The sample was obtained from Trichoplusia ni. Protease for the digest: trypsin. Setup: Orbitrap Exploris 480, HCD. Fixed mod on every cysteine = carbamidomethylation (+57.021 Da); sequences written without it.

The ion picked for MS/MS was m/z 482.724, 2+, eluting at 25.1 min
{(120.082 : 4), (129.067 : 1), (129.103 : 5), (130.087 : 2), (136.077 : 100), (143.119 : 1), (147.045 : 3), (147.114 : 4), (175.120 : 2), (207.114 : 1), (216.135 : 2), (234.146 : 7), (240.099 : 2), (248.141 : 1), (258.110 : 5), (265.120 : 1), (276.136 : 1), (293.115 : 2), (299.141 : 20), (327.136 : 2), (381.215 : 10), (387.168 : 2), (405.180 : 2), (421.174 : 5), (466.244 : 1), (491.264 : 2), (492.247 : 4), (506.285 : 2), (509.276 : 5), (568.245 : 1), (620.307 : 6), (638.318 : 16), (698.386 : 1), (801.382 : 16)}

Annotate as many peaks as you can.
147.114 y1 | 234.146 y2 | 381.215 y3 | 509.276 y4 | 638.318 y5 | 801.382 y6 | 327.136 b2 | 129.103 y1-H2O | 130.087 y1-NH3 | 216.135 y2-H2O | 491.264 y4-H2O | 492.247 y4-NH3 | 620.307 y5-H2O | 299.141 a2 | 240.099 int(EQ-H2O) | 248.141 int(QF-CO) | 258.110 int(EQ) | 265.120 int(YE-CO) | 276.136 int(QF) | 293.115 int(YE) | 387.168 int(EQF-H2O) | 405.180 int(EQF) | 421.174 int(YEQ) | 568.245 int(YEQF) | 120.082 immonium F | 136.077 immonium Y

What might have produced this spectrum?
YYEQFSK (confidence 99%)